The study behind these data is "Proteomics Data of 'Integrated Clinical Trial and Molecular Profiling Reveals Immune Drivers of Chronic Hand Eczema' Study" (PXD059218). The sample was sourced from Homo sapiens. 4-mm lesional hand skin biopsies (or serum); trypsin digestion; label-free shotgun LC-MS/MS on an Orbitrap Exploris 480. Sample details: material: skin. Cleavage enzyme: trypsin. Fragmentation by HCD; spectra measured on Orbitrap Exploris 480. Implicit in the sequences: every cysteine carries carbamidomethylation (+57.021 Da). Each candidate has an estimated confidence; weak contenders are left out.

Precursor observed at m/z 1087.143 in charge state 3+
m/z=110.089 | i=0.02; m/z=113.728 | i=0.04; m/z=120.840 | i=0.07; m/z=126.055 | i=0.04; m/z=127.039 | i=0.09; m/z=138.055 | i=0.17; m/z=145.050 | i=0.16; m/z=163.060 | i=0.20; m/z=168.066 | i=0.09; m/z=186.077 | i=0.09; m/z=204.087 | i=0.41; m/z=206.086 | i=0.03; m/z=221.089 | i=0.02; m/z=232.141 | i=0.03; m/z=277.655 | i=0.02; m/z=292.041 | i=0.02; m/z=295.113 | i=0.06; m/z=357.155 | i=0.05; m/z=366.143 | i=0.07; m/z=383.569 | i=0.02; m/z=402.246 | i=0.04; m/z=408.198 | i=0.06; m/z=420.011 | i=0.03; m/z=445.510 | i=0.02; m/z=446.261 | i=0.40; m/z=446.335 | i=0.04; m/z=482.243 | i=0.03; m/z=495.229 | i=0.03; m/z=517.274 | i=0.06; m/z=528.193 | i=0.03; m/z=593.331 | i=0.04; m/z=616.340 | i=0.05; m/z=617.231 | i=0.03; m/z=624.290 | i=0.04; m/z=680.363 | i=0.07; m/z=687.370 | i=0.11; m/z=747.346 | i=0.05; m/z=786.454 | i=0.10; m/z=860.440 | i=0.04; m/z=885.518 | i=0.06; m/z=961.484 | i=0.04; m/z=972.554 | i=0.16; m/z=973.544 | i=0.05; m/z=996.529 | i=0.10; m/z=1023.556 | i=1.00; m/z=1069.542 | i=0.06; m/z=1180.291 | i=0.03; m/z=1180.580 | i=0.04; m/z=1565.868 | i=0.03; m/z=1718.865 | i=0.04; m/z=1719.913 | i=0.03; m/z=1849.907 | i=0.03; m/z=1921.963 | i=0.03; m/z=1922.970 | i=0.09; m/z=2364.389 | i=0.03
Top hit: NNQYN(+1540.53)ISVVAVDAVGR
Probability: 90%
Calculated mass: 3258.4033 Da
Protein's organism: Homo sapiens
Order taken from the database: N1-Q3, Y4-I6, A13-V14, G15-R16
Assignments:
ion	m/z
y2	232.141
y4	402.246
y5	517.274
y6	616.340
y7	687.370
y8	786.454
y9	885.518
y10	972.554
b3	357.155
b6	747.346
b5-NH3	617.231
oxonium HexNAc fragment	138.055
oxonium HexNAc-2H2O	168.066
oxonium HexNAc-H2O	186.077
oxonium HexNAc	204.087
oxonium HexHexNAc	366.143
oxonium Hex2HexNAc	528.193
Y1 2+	961.484
Y0	1718.865
Y1	1921.963